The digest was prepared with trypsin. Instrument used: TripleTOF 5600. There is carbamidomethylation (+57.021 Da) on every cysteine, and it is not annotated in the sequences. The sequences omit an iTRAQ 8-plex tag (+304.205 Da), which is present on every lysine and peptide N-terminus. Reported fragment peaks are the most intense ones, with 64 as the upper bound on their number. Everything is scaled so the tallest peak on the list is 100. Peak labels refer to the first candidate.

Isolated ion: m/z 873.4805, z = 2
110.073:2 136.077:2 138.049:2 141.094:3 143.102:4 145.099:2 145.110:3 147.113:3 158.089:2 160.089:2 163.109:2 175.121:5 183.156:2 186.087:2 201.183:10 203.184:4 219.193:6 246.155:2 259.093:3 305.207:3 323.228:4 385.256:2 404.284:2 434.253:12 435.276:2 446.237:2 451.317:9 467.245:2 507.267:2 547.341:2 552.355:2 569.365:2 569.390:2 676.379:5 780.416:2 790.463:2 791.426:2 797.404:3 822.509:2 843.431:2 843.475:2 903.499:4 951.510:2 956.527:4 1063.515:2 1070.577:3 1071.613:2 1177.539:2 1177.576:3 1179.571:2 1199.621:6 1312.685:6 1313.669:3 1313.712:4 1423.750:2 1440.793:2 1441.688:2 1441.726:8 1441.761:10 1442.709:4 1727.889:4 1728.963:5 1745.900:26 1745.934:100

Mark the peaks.
175.12 (y1+ +R) | 246.16 (y2+ +A) | 956.53 (y8+) | 1070.58 (y9+ +N) | 1199.62 (y10+ +E) | 1312.69 (y11+ +L) | 434.25 (b1+ +E) | 547.34 (b2+ +L) | 676.38 (b3+ +E) | 903.50 (b5+ +NL) | 1177.58 (b7+ +CN) | 158.09 (y1-NH3+) | 552.36 (y5-NH3+) | 1745.93 (p+)

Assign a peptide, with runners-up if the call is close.
ELENLCNPIIAR
Posterior probability: 99%